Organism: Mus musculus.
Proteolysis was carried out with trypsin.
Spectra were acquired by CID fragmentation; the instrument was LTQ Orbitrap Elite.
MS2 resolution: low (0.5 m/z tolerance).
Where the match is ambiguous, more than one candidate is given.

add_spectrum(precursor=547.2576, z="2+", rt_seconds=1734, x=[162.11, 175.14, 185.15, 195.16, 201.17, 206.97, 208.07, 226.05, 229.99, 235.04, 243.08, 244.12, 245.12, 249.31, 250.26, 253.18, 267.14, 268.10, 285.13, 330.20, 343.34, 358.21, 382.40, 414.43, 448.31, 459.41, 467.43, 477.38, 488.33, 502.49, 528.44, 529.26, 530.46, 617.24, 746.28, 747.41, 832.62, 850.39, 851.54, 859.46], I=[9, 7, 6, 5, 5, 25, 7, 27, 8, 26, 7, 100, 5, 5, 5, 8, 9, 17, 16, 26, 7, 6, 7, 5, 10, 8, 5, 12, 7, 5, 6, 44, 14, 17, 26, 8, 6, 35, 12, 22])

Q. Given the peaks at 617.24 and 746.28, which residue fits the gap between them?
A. Subtraction gives 129.04, which matches the residue mass of glutamate (E) (129.04).

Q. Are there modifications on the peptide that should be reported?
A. No, nothing to report.

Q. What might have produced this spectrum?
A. FSIEEEDPK
ID confidence: high, 99%
Alternatives: none close

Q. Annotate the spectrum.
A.
206.97 a2+
235.04 b2+
244.12 y2+
330.20 b3-H2O+
477.38 b4+
488.33 y4+
617.24 y5+
746.28 y6+
747.41 y6+ isotope
850.39 b7+
851.54 b7+ isotope
859.46 y7+

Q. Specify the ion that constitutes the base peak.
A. It is y2+ at m/z 244.12: the last 2 residues (PK), charge 1+.

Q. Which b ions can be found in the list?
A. b2, b4 and b7.

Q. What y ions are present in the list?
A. y2, y4, y5, y6 and y7.

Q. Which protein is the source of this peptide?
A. Fibronectin type 3 and ankyrin repeat domains 1 protein (Fank1, Q9DAM9), residues 47 to 55.